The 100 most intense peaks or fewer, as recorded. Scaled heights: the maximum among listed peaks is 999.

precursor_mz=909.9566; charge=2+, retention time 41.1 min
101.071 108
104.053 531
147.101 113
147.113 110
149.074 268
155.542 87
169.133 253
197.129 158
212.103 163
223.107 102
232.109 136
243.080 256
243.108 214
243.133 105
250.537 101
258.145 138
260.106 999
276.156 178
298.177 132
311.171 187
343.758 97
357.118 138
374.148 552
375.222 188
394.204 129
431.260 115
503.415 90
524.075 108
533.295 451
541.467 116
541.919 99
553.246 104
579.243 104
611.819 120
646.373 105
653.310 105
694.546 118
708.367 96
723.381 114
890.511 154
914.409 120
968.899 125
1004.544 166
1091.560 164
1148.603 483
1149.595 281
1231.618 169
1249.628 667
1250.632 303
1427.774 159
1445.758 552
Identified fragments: 147.113 y1 +K | 276.156 y2 +E | 375.222 y3 +V | 533.295 y5 +GT | 646.373 y6 +I | 890.511 y8 +ML | 1004.544 y10 +GG | 1091.560 y11 +S | 1148.603 y12 +G | 1249.628 y13 +T | 1445.758 y15 +PV | 723.381 y15^2 | 260.106 b2 +MQ | 374.148 b3 +N | 258.145 y2-H2O | 1231.618 y13-H2O | 1427.774 y15-H2O | 243.080 b2-NH3 | 357.118 b3-NH3 | 553.246 b5-NH3 | 653.310 b6-H2O | 232.109 a2 | 169.133 int. PV-CO | 197.129 int. PV | 212.103 int. NP | 243.108 int. QN | 298.177 int. PVT | 311.171 int. NPV | 101.071 immonium Q | 104.053 immonium M | 1250.632 y13 isotope
Proposed peptides: {"MQNPVTGSGGMLIGTVEK": 0.99}
Modifications: none
Precursor mass error: -1.6 ppm
Share of listed intensity explained: 77%
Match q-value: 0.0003
Order not shown by the fragments: M1-Q2, P4-V5, M11-L12, G14-T15

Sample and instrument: Proteolysis: trypsin. MS2 spectra: HCD, acquired on Q Exactive HF.